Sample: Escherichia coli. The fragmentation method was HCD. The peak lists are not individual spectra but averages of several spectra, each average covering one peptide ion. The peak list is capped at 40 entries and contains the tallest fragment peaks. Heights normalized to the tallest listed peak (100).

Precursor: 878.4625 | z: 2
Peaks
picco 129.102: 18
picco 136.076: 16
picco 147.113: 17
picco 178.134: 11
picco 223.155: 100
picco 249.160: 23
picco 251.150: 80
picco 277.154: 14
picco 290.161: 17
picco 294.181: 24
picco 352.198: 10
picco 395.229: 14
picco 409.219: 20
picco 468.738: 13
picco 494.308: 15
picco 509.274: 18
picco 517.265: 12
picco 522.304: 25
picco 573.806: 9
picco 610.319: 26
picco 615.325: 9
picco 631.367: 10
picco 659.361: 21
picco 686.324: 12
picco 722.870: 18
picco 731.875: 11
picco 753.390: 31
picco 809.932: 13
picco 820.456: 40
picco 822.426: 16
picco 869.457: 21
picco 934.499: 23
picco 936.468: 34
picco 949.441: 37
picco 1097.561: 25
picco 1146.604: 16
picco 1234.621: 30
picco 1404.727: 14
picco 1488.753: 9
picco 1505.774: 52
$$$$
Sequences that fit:
  HITGLHYNPITNTFK 99%
Explained intensity: 89%; Stretches of unproven order: none
Ion assignments: 129.10 y1-18; 136.08 immonium Y; 147.11 y1; 223.16 a2; 251.15 b2; 277.15 y2-17; 294.18 y2; 352.20 b3; 395.23 y3; 409.22 b4; 468.74 b8^2; 494.31 a5; 509.27 y4; 517.27 b9^2; 522.30 b5; 573.81 b10^2; 610.32 y5; 615.33 b11-18^2; 631.37 a6; 659.36 b6; 722.87 b13-18^2; 731.88 b13^2; 753.39 y13^2; 809.93 y14^2; 820.46 y7; 822.43 b7; 869.46 precursor-18^2; 934.50 y8; 936.47 b8; 1097.56 y9; 1146.60 b10; 1234.62 y10; 1404.73 y12; 1488.75 y13-17; 1505.77 y13